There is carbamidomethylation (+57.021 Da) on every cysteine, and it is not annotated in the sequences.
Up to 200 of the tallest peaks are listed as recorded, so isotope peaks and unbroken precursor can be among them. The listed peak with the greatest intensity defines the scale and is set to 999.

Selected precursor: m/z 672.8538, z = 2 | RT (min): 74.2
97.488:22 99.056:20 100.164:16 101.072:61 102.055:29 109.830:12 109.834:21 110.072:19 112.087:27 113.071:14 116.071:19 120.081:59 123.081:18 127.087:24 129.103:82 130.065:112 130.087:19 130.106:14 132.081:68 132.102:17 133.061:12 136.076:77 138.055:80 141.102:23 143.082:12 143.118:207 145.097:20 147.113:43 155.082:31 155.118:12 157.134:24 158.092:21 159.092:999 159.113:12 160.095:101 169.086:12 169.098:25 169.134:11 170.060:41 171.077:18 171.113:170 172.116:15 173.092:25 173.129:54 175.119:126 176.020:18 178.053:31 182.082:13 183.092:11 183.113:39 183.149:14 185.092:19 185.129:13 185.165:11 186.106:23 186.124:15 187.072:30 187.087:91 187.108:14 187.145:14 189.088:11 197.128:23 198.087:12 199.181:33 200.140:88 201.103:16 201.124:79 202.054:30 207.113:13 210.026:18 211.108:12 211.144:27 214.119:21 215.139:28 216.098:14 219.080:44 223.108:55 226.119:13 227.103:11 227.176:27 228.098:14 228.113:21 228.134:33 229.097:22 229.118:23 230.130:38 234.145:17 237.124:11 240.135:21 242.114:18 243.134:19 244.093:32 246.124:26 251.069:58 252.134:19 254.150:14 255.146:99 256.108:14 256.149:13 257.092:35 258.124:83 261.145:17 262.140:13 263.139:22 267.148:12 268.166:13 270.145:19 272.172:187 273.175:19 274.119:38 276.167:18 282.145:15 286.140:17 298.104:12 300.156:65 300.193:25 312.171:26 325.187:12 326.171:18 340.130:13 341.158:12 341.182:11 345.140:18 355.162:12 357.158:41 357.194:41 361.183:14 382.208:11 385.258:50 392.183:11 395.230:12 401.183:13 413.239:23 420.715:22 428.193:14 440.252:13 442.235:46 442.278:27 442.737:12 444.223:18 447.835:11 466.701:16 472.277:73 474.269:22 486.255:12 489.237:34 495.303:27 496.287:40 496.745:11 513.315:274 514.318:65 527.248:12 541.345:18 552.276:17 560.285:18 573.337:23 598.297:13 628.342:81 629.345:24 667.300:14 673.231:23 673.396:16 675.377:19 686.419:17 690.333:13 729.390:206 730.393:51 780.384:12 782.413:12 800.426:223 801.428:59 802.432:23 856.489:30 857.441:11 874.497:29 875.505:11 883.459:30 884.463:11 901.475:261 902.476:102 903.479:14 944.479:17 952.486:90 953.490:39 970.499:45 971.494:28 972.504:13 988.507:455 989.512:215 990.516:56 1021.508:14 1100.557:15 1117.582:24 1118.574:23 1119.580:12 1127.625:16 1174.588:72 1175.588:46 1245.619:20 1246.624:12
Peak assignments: 175.119 -> y1+; 272.172 -> y2+; 385.258 -> y3+; 513.315 -> y4+; 628.342 -> y5+; 729.390 -> y6+; 800.426 -> y7+; 901.475 -> y8+; 988.507 -> y9+; 1174.588 -> y10+; 1245.619 -> y11+; 171.113 -> b2+; 357.194 -> b3+; 444.223 -> b4+; 158.092 -> y1-NH3+; 255.146 -> y2-NH3+; 495.303 -> y4-H2O+; 496.287 -> y4-NH3+; 782.413 -> y7-H2O+; 883.459 -> y8-H2O+; 442.235 -> y8-H2O++; 970.499 -> y9-H2O+; 598.297 -> b6-H2O+; 143.118 -> a2+; 145.097 -> TA-CO internal; 155.082 -> TA-H2O internal; 171.077 -> ST-H2O internal; 173.092 -> TA internal; 183.149 -> LP-CO internal; 189.088 -> ST internal; 211.144 -> LP internal; 216.098 -> DQ-CO internal; 230.130 -> AW-CO internal; 244.093 -> DQ internal; 246.124 -> WS-CO internal; 256.108 -> WS-H2O internal; 258.124 -> AW internal; 274.119 -> WS internal; 345.140 -> TDQ internal; 101.072 -> imm. Q; 112.087 -> imm. R-NH3; 159.092 -> imm. W; 160.095 -> imm. W M+1; 172.116 -> b2+ M+1; 256.149 -> y2-NH3+ M+1; 273.175 -> y2+ M+1; 442.737 -> y8-H2O++ M+1; 514.318 -> y4+ M+1; 629.345 -> y5+ M+1; 730.393 -> y6+ M+1; 801.428 -> y7+ M+1; 802.432 -> y7+ M+2; 884.463 -> y8-H2O+ M+1; 902.476 -> y8+ M+1; 903.479 -> y8+ M+2; 971.494 -> y9-H2O+ M+1; 972.504 -> y9-H2O+ M+2; 989.512 -> y9+ M+1; 990.516 -> y9+ M+2; 1175.588 -> y10+ M+1; 1246.624 -> y11+ M+1
Top candidate: VAWSTATDQLPR - 0.99
Modifications: none
Elemental formula: C59H93N17O19
Calculated mass: 1343.6834 Da
Error: +7.2 ppm
Matched intensity: 59%
Backbone bonds with an ion: 11 of 11
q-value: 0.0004
Observed mass: 1343.693 Da

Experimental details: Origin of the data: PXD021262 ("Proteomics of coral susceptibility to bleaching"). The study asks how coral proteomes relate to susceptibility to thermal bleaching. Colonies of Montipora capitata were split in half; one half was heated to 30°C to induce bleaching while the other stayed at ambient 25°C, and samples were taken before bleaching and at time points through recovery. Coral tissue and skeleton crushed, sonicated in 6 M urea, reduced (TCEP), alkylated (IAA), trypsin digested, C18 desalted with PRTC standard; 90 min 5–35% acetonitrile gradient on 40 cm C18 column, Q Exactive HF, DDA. Experimental condition: organism: Montipora capitata; material: coral tissue and skeletal matrix. Enzyme used for proteolysis: trypsin. Fragmented using HCD.